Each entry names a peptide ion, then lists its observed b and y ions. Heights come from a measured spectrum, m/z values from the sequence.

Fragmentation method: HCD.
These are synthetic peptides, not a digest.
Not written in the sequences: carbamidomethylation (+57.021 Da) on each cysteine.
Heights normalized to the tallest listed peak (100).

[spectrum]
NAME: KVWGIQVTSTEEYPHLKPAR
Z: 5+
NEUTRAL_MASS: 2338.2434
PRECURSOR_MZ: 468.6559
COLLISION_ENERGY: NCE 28
#m/z | I(rel) | ion
343.209 | 21.8 | y3
356.711 | 21.9 | b6++
361.227 | 41.4 | y6++
409.753 | 97.4 | y7++
471.271 | 57.6 | b4
491.285 | 53.5 | y8++
555.806 | 91.8 | y9++
584.355 | 93.4 | b5
620.328 | 77.1 | y10++
670.852 | 86.4 | y11++
712.414 | 41.7 | b6
714.367 | 100.0 | y12++
764.891 | 34.0 | y13++
818.500 | 18.4 | y7

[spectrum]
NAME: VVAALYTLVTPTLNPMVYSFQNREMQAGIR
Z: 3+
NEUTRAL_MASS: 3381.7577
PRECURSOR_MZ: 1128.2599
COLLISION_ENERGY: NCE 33
#m/z | I(rel) | ion
175.119 | 15.3 | y1
199.144 | 14.7 | b2
270.181 | 31.0 | b3
341.218 | 32.7 | b4
345.224 | 2.2 | y3
416.262 | 2.7 | y4
454.302 | 20.8 | b5
544.320 | 4.5 | y5
617.366 | 7.2 | b6
675.361 | 6.6 | y6
718.413 | 7.0 | b7
800.388 | 1.8 | y13++
804.403 | 3.3 | y7
831.497 | 6.4 | b8
930.566 | 1.5 | b9
963.969 | 8.9 | y16++
1020.991 | 6.9 | y17++
1077.533 | 2.1 | y18++
1128.057 | 13.8 | y19++
1176.583 | 100.0 | y20++
1227.107 | 79.5 | y21++
1276.641 | 85.3 | y22++
1333.183 | 23.8 | y23++
1383.707 | 42.5 | y24++
1465.239 | 29.7 | y25++
1521.781 | 6.7 | y26++

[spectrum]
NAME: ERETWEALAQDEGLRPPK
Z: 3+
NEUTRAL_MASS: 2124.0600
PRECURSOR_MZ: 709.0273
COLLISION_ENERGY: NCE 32
#m/z | I(rel) | ion
147.113 | 37.9 | y1
171.113 | 8.2 | y3++
244.166 | 14.0 | y2
341.218 | 37.7 | y3
398.737 | 6.8 | y7++
416.185 | 14.7 | b6++
451.704 | 32.3 | b7++
456.251 | 9.4 | y8++
497.319 | 17.5 | y4
508.246 | 6.6 | b8++
516.241 | 8.2 | b4
520.280 | 7.3 | y9++
555.799 | 12.8 | y10++
610.404 | 7.1 | y5
667.425 | 42.9 | y6
702.321 | 22.3 | b5
796.468 | 34.1 | y7
831.363 | 50.2 | b6
892.932 | 16.6 | b15++
902.400 | 100.0 | b7
911.495 | 64.5 | y8
1015.484 | 42.1 | b8
1039.553 | 39.6 | y9
1086.521 | 24.0 | b9
1110.590 | 29.5 | y10
1329.607 | 6.6 | b11

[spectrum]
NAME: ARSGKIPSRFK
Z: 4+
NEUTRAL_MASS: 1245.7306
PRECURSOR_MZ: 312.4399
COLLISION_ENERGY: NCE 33
#m/z | I(rel) | ion
147.113 | 6.3 | y1
158.092 | 0.6 | b3++
212.127 | 4.1 | y5+++
228.146 | 15.9 | b2
250.651 | 2.9 | b5++
269.161 | 3.5 | y4++
294.181 | 5.5 | y2
307.193 | 10.4 | b6++
315.178 | 8.0 | b3
317.687 | 40.5 | y5++
372.199 | 29.6 | b4
450.282 | 7.0 | y3
500.294 | 87.2 | b5
537.314 | 100.0 | y4
613.378 | 1.0 | b6
634.367 | 26.6 | y5

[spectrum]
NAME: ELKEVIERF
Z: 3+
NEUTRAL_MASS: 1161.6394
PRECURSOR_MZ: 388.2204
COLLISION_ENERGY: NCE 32
#m/z | I(rel) | ion
166.086 | 5.5 | y1
226.119 | 1.9 | y3++
243.134 | 2.1 | b2
282.661 | 1.1 | y4++
322.187 | 19.2 | y2
371.229 | 3.5 | b3
451.230 | 100.0 | y3
460.764 | 1.7 | y7++
500.271 | 7.1 | b4
517.306 | 1.0 | y8++
564.314 | 52.3 | y4
599.340 | 4.4 | b5
663.382 | 5.8 | y5
792.425 | 5.9 | y6

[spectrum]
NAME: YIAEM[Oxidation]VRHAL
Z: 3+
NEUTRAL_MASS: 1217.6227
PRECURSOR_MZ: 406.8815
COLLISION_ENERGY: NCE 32
#m/z | I(rel) | ion
132.102 | 57.7 | y1
203.139 | 37.3 | y2
277.155 | 14.1 | b2
340.198 | 28.5 | y3
371.705 | 15.7 | y6++
436.226 | 30.7 | y7++
471.745 | 100.0 | y8++
496.299 | 65.4 | y4
528.287 | 14.7 | y9++
595.367 | 65.7 | y5
742.403 | 49.6 | y6
871.445 | 24.3 | y7
942.483 | 24.2 | y8

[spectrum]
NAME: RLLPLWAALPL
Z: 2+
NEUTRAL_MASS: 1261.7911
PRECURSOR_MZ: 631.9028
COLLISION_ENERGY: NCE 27
#m/z | I(rel) | ion
132.102 | 0.3 | y1
229.155 | 100.0 | y2
270.192 | 0.1 | b2
297.210 | 0.1 | b5++
342.239 | 3.8 | y3
383.277 | 1.8 | b3
390.250 | 8.4 | b6++
413.276 | 0.1 | y4
425.769 | 29.2 | b7++
461.287 | 10.5 | b8++
484.313 | 0.1 | y5
517.829 | 0.9 | b9++
566.355 | 0.3 | b10++
593.413 | 3.3 | b5
779.493 | 4.1 | b6
850.530 | 5.5 | b7
880.529 | 0.1 | y8
921.567 | 24.4 | b8
1034.651 | 60.5 | b9

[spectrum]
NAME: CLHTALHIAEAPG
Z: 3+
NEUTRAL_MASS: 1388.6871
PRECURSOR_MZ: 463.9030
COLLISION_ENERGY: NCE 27
#m/z | I(rel) | ion
173.092 | 100.0 | y2
244.129 | 2.6 | y3
274.122 | 4.1 | b2
411.181 | 7.2 | b3
417.208 | 69.2 | b7++
473.750 | 33.0 | b8++
509.269 | 38.5 | b9++
512.229 | 2.0 | b4
573.790 | 90.1 | b10++
583.266 | 3.2 | b5
609.308 | 49.0 | b11++
696.350 | 14.2 | b6
807.436 | 3.4 | y8
833.409 | 18.9 | b7
946.493 | 5.7 | b8
1017.530 | 0.8 | b9
1146.572 | 0.4 | b10

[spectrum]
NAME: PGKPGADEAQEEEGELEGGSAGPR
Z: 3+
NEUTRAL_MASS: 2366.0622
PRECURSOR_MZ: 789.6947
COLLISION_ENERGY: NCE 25
#m/z | I(rel) | ion
155.081 | 3.6 | b2
175.119 | 3.2 | y1
272.172 | 4.3 | y2
283.176 | 40.4 | b3
312.161 | 2.4 | b7++
329.193 | 13.1 | y3
376.682 | 1.6 | b8++
400.230 | 6.6 | y4
412.201 | 2.6 | b9++
422.220 | 6.9 | y9++
476.230 | 9.5 | b10++
487.262 | 7.7 | y5
508.288 | 3.2 | b6
515.252 | 4.5 | y11++
540.751 | 13.2 | b11++
544.284 | 18.3 | y6
601.305 | 100.0 | y7
605.273 | 26.3 | b12++
623.315 | 8.2 | b7
644.294 | 5.1 | y13++
669.794 | 35.1 | b13++
698.305 | 15.0 | b14++
708.815 | 2.9 | y14++
730.348 | 87.7 | y8
752.357 | 8.3 | b8
762.826 | 52.7 | b15++
772.845 | 4.1 | y15++
819.368 | 28.1 | b16++
823.394 | 11.7 | b9
843.432 | 55.9 | y9
883.889 | 30.9 | b17++
912.400 | 5.0 | b18++
951.453 | 8.9 | b10
972.474 | 12.8 | y10
984.427 | 2.9 | b20++
1019.945 | 2.6 | b21++
1029.496 | 44.2 | y11
1042.954 | 9.6 | y21++
1080.496 | 7.6 | b11
1158.539 | 16.7 | y12
1209.538 | 6.4 | b12
1287.581 | 8.6 | y13
1338.581 | 7.0 | b13
1395.602 | 3.1 | b14
1416.624 | 5.5 | y14
1524.645 | 4.6 | b15

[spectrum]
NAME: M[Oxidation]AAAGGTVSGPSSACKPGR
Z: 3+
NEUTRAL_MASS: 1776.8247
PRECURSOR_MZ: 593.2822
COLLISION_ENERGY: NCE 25
#m/z | I(rel) | ion
219.080 | 39.2 | b2
290.117 | 28.2 | b3
329.193 | 5.0 | y3
361.154 | 13.2 | b4
388.198 | 0.5 | y7++
418.175 | 2.0 | b5
457.288 | 0.5 | y4
480.240 | 3.8 | y9++
508.751 | 7.1 | y10++
552.267 | 12.9 | y11++
576.245 | 0.9 | b7
601.801 | 9.1 | y12++
617.319 | 2.0 | y5
652.325 | 6.5 | y13++
680.836 | 17.5 | y14++
688.356 | 1.8 | y6
709.346 | 83.1 | y15++
744.865 | 100.0 | y16++
775.388 | 0.9 | y7
780.383 | 80.3 | y17++
815.902 | 9.9 | y18++
959.473 | 3.7 | y9
1016.494 | 2.9 | y10
1103.526 | 5.5 | y11
1161.521 | 0.6 | b14

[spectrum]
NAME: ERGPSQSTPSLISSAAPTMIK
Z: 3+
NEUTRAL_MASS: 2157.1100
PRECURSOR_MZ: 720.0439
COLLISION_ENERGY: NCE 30
#m/z | I(rel) | ion
147.113 | 15.9 | y1
514.244 | 6.4 | b10++
570.786 | 19.3 | b11++
589.338 | 38.8 | y5
627.328 | 5.6 | b12++
655.316 | 12.7 | b6
658.368 | 5.0 | y13++
660.375 | 31.6 | y6
731.412 | 22.6 | y7
742.348 | 5.4 | b7
818.444 | 34.3 | y8
843.396 | 49.8 | b8
905.476 | 100.0 | y9
1018.560 | 26.3 | y10
1027.480 | 20.0 | b10
1131.644 | 5.1 | y11
1140.564 | 39.3 | b11
1315.729 | 5.1 | y13